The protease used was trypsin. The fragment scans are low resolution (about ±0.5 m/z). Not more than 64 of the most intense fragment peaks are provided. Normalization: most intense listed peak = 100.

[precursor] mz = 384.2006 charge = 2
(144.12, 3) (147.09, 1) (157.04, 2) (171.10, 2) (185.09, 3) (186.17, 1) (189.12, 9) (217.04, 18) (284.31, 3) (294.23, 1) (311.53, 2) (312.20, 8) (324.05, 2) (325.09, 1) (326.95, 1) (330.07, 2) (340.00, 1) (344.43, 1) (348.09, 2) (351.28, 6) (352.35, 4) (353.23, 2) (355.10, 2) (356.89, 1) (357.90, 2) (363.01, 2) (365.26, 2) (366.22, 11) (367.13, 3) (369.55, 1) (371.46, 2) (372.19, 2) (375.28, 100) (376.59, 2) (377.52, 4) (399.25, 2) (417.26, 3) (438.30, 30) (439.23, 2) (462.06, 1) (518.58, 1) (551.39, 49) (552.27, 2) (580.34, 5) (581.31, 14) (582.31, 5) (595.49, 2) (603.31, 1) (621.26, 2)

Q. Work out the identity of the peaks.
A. 189.12 a2; 217.04 b2; 312.20 b3-H2O; 330.07 b3; 351.28 y3; 375.28 p-H2O²⁺; 417.26 b4; 438.30 y4; 439.23 y4 iso1; 551.39 y5; 552.27 y5 iso1

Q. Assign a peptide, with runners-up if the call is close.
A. DTISGFK
Match confidence: 99%
Alternatives: -

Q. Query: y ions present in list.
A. y3, y4 and y5.